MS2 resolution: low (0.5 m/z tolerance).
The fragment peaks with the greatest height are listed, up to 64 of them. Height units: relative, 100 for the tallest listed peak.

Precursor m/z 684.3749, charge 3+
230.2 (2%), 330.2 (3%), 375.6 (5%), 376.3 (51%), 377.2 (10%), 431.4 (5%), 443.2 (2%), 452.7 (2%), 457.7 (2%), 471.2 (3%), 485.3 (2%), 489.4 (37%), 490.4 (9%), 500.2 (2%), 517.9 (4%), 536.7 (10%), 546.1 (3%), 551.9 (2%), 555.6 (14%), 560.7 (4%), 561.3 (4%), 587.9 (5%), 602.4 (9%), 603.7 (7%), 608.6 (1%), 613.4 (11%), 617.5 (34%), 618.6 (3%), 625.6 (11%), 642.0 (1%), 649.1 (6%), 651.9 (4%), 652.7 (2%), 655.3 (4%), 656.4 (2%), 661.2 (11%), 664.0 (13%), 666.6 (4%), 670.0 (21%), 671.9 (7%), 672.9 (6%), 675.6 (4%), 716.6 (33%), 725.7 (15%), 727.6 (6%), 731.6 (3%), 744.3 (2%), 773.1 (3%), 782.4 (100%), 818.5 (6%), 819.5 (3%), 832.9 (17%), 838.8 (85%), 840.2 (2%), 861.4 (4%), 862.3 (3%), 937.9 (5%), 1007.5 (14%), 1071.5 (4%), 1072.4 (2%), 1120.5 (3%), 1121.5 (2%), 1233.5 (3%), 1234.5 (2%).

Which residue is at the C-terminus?
K (lysine).

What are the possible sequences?
- [TMT6plex]-SLENAC[Carbamidomethyl]TDISELLK[TMT6plex] - secure, 99%

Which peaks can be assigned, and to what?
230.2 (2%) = unassigned, 330.2 (3%) = unassigned, 375.6 (5%) = unassigned, 376.3 (51%) = y1+, 377.2 (10%) = y1+ iso1, 431.4 (5%) = unassigned, 443.2 (2%) = unassigned, 452.7 (2%) = unassigned, 457.7 (2%) = unassigned, 471.2 (3%) = unassigned, 485.3 (2%) = unassigned, 489.4 (37%) = y2+, 490.4 (9%) = y2+ iso1, 500.2 (2%) = unassigned, 517.9 (4%) = unassigned, 536.7 (10%) = unassigned, 546.1 (3%) = unassigned, 551.9 (2%) = unassigned, 555.6 (14%) = unassigned, 560.7 (4%) = b8++, 561.3 (4%) = unassigned, 587.9 (5%) = unassigned, 602.4 (9%) = y3+, 603.7 (7%) = unassigned, 608.6 (1%) = unassigned, 613.4 (11%) = unassigned, 617.5 (34%) = b9++, 618.6 (3%) = unassigned, 625.6 (11%) = unassigned, 642.0 (1%) = unassigned, 649.1 (6%) = unassigned, 651.9 (4%) = b10-H2O++, 652.7 (2%) = unassigned, 655.3 (4%) = b4-H2O+, 656.4 (2%) = unassigned, 661.2 (11%) = b10++, 664.0 (13%) = unassigned, 666.6 (4%) = unassigned, 670.0 (21%) = unassigned, 671.9 (7%) = unassigned, 672.9 (6%) = unassigned, 675.6 (4%) = unassigned, 716.6 (33%) = b11-H2O++, 725.7 (15%) = b11++, 727.6 (6%) = unassigned, 731.6 (3%) = y4+, 744.3 (2%) = b5+, 773.1 (3%) = unassigned, 782.4 (100%) = unassigned, 818.5 (6%) = y5+, 819.5 (3%) = y5+ iso1, 832.9 (17%) = unassigned, 838.8 (85%) = b13++, 840.2 (2%) = unassigned, 861.4 (4%) = unassigned, 862.3 (3%) = unassigned, 937.9 (5%) = unassigned, 1007.5 (14%) = unassigned, 1071.5 (4%) = unassigned, 1072.4 (2%) = unassigned, 1120.5 (3%) = b8+, 1121.5 (2%) = b8+ iso1, 1233.5 (3%) = b9+, 1234.5 (2%) = b9+ iso1.

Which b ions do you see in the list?
b5, b8, b9, b10, b11 and b13.

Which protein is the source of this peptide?
Uncharacterized RNA-binding protein YGR250C (YGR250C, P53316), residues 158 to 171.